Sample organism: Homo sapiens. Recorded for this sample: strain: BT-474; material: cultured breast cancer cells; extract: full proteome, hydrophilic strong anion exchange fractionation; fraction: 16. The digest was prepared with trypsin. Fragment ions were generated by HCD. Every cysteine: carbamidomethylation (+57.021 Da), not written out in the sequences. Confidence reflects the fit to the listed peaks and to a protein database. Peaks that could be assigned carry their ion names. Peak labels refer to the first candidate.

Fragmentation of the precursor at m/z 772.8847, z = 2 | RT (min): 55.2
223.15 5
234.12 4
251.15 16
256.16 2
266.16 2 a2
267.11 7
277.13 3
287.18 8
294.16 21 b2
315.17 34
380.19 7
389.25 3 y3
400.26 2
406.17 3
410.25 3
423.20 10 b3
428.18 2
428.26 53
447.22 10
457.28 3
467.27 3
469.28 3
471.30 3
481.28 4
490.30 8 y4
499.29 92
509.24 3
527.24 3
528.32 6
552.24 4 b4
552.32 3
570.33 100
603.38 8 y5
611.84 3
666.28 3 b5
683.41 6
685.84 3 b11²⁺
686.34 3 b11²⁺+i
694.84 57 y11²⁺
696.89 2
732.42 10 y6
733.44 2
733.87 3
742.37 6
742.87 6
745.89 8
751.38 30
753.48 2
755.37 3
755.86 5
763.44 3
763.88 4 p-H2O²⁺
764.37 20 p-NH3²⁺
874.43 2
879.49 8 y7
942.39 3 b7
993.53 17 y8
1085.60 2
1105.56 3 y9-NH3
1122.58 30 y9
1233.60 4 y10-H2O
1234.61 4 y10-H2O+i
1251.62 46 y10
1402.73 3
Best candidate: (carb)-LHEENFEITTLR
Assignment confidence: 99%
Modified residues: carbamylation on the N-terminus | Chemical formula: C67H105N19O23 | Matched intensity: 36%